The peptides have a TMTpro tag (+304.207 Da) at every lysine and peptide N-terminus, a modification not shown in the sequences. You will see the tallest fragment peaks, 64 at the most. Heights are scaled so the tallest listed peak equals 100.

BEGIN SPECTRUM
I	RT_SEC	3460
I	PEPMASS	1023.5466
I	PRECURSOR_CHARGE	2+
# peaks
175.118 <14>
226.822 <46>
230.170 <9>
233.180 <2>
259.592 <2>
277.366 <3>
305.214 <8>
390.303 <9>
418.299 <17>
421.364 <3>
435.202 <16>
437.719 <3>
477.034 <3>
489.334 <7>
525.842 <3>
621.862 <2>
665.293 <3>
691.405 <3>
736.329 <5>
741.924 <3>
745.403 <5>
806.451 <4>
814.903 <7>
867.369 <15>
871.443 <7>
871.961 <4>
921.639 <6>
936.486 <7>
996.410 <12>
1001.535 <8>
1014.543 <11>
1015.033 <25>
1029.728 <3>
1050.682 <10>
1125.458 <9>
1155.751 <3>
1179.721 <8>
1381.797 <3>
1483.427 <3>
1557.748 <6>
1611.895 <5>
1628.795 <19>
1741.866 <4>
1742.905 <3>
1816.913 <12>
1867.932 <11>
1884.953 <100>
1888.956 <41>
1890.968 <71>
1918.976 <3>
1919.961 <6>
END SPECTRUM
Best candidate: IAKEEMATEMER
Match confidence: 99%
Calculated monoisotopic mass: 2045.0782 Da; Precursor mass error: +0.2 ppm; Explained intensity: 40%; Bonds covered: 11 of 11; Observed mass: 2045.079 Da
Peak labels: precursor-NH3 2+ at 1015.033 | y11 at 1628.795 | b1 at 418.299 | y3 at 435.202 | y7 at 867.369 | y1 at 175.118 | y8 at 996.410 | precursor-H2O 2+ at 1014.543 | b4 at 1050.682 | a1 at 390.303 | y9 at 1125.458 | tag ion at 305.214 | b5 at 1179.721 | b11 2+ at 936.486 | y11 2+ at 814.903 | b2 at 489.334 | b3 at 921.639 | y10 at 1557.748 | y6 at 736.329 | b9 at 1611.895 | b9 2+ at 806.451 | b10 2+ at 871.961 | b7 2+ at 691.405 | y5 at 665.293 | b10 at 1742.905 | b8 2+ at 741.924 | b7 at 1381.797

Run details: Protease for the digest: trypsin. Instrument of acquisition: Orbitrap Fusion Lumos.